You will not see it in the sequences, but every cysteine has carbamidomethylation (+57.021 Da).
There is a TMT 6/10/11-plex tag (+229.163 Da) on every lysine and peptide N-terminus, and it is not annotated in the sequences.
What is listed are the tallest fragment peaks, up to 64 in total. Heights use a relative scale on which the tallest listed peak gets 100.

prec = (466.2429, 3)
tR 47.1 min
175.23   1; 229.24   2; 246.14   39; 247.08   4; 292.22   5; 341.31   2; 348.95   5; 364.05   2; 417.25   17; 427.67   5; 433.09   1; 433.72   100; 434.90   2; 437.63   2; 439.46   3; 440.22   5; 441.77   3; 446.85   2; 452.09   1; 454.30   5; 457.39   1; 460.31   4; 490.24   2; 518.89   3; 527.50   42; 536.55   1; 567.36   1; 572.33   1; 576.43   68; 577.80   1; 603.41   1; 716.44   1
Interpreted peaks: y2 +AR 246.14, b5 2+ 454.30, b6 2+ +E 518.89, b7 2+ +D 576.43, b3-H3PO4 2+ 292.22, b4-H3PO4 2+ 348.95, b7-H3PO4 2+ 527.50, prec-H3PO4 3+ 433.72, prec-H2O 3+ 460.31
Top hit: RQS(ph)LIEDAR
Estimated probability: 99%
Chemical formula: C52[13C]4H99N17[15N]O21P
Precursor mass error: -0.4 ppm
Matched intensity: 81%
Bonds covered: 3 of 8
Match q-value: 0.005
Order taken from the database: R1-I5, A8-R9

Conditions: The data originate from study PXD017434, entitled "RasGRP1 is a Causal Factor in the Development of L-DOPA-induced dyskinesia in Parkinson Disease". The specimen is from Mus musculus. Sample conditions: material: striatum; treatment: L-DOPA; extract: phosphopeptide enrichment (Fe-NTA). The peptides result from digestion with trypsin. The instrument was Orbitrap Fusion, and the fragmentation method was CID. MS2 resolution: low (0.5 m/z tolerance).